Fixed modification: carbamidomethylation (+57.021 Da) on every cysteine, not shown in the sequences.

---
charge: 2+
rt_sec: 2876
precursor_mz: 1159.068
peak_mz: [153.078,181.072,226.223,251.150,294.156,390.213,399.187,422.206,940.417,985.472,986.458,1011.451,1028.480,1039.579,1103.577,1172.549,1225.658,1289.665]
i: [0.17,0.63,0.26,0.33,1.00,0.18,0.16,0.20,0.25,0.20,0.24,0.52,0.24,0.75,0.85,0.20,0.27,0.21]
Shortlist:
- [+43.0058]-HLLGDTNYAWPTAEIAVM[+15.9949]GAK	toss-up
Observed mass: 2316.121 Da
Labelled peaks: {"422.21": "y4", "1103.58": "y11", "1289.67": "y12", "181.07": "b1", "294.16": "b2", "1028.48": "b9", "1039.58": "y11-CH4SO", "1225.66": "y12-CH4SO", "940.42": "b8-NH3", "1011.45": "b9-NH3", "153.08": "a1", "399.19": "int(PTAE)"}

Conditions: Sample: Mus musculus. Experimental condition: strain: NIH3T3; material: cell lysate; extract: biotinylated 20(S)-hydroxycholesterol probe pulldown. For digestion, trypsin was used. Frag. method: HCD.